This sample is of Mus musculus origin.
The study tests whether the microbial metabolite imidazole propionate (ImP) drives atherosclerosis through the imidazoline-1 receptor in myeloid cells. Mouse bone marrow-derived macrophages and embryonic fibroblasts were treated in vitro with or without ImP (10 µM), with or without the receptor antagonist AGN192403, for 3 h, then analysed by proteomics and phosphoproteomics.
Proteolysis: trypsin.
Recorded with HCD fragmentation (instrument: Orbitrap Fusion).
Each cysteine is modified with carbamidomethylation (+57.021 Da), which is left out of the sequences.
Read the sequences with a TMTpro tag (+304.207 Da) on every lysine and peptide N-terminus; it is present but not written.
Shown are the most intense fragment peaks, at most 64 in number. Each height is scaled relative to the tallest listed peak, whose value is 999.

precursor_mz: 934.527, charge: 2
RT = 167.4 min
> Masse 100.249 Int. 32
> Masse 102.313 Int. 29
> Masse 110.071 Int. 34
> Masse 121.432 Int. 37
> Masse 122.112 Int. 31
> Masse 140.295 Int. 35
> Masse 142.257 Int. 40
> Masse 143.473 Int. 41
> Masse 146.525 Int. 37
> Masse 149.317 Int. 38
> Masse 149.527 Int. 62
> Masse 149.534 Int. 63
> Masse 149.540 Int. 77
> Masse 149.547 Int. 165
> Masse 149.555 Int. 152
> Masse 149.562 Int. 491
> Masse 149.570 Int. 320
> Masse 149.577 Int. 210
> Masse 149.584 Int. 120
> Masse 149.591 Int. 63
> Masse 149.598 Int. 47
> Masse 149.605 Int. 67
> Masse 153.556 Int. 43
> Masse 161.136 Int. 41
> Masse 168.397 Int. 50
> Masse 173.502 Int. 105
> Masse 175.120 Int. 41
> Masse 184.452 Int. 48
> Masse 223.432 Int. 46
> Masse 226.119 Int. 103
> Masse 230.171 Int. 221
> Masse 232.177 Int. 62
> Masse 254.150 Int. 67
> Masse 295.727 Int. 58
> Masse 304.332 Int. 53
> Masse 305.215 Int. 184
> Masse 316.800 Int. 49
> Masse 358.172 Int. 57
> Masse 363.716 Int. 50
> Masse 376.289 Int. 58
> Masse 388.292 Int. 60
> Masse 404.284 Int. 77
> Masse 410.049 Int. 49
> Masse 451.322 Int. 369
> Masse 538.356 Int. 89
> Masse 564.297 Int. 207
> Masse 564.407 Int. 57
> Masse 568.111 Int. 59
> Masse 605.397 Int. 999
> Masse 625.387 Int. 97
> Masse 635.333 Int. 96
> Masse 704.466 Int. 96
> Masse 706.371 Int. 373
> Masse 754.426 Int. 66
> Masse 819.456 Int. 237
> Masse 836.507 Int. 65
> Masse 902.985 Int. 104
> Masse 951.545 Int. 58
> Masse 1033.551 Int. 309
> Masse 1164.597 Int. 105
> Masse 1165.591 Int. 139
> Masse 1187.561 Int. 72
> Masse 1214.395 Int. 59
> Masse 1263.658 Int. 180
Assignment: SGDAAIVDMVPGK
Confidence in the match: almost certain
Molecular formula: C69[13C]14H140N16[15N]4O25S
Backbone bonds with an ion: 8 of 12
Organism: Mus musculus
Stretches of unproven order: S1-D3, V7-D8, P11-G12
Peak identities:
254.150	VPG internal
305.215	whole tag
451.322	y1
564.297	b3
605.397	y3
635.333	b4
704.466	y4
706.371	b5
819.456	b6
1033.551	b8
1164.597	b9
1165.591	b9 M+1
1263.658	b10